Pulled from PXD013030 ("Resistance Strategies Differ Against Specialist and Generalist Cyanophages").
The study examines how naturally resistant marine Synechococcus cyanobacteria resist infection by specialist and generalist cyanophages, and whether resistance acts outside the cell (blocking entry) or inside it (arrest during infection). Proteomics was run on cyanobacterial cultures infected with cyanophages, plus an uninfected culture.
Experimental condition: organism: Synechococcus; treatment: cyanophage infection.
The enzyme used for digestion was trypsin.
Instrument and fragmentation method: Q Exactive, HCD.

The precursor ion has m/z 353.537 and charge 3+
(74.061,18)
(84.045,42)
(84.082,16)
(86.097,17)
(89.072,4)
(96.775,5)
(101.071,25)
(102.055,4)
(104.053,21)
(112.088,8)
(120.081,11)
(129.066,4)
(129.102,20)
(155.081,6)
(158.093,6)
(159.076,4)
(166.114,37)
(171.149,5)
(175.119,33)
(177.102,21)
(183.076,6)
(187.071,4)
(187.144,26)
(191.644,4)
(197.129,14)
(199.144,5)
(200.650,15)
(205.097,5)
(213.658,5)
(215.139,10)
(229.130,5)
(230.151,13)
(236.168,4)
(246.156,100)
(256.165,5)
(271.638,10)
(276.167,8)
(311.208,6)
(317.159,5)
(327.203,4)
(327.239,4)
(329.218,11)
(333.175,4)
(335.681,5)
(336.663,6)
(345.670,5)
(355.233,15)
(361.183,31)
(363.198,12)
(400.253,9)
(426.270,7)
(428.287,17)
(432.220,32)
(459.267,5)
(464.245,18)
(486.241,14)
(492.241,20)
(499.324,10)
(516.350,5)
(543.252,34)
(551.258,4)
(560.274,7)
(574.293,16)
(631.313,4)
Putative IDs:
  TKVVAQADAR (secure)
Theoretical neutral mass: 1057.5880 Da; Intensity explained: 50%; Backbone bonds with an ion: 8 of 9; Measured neutral mass: 1057.589 Da; Residues whose order the peaks leave open: T1-K2
Peak assignments:
74.061 a1
84.045 Imm-Q-NH3
84.082 Imm-K-NH3
101.071 Imm-Q
112.088 Imm-R-NH3
158.093 y1-NH3
175.119 y1
229.130 y2-NH3
230.151 b2
246.156 y2
271.638 y5-H2O++
311.208 b3-H2O
327.239 internal KVV
329.218 b3
361.183 y3
428.287 b4
432.220 y4
499.324 b5
543.252 y5-NH3
560.274 y5
631.313 y6